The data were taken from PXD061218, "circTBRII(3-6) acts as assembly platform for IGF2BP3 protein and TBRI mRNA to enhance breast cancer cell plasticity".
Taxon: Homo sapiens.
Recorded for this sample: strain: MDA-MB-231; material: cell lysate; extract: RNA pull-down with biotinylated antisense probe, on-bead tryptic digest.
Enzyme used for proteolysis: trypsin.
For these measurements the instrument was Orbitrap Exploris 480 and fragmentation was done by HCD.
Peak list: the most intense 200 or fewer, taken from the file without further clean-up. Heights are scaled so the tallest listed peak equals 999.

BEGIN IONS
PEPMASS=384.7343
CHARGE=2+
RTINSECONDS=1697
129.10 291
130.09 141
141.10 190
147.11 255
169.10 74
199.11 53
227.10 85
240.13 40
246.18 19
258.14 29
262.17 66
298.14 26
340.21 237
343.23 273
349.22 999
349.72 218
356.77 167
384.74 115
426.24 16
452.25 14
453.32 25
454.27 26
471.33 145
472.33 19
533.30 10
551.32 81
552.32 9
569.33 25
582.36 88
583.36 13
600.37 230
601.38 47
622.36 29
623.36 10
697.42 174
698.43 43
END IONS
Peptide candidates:
* APEKPVK (secure)
Modifications: none; Calculated mass: 767.4541 Da; Precursor mass error: -0.1 ppm; Share of listed intensity explained: 93%; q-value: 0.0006; Measured neutral mass: 767.454 Da; Order taken from the database: none
Peak assignments:
129.10	y1-18
130.09	y1-17
141.10	a2
147.11	y1
169.10	b2
199.11	internal PE-28
227.10	internal PE
240.13	internal EK-18
246.18	y2
258.14	internal EK
298.14	b3
340.21	y6-18^2
343.23	y3
349.22	y6^2
349.72	y6^2 iso1
384.74	prec^2
426.24	b4
452.25	internal PEKP
453.32	y4-18
454.27	internal EKPV
471.33	y4
472.33	y4 iso1
551.32	internal PEKPV
552.32	internal PEKPV iso1
582.36	y5-18
600.37	y5
601.38	y5 iso1
622.36	b6
623.36	b6 iso1
697.42	y6
698.43	y6 iso1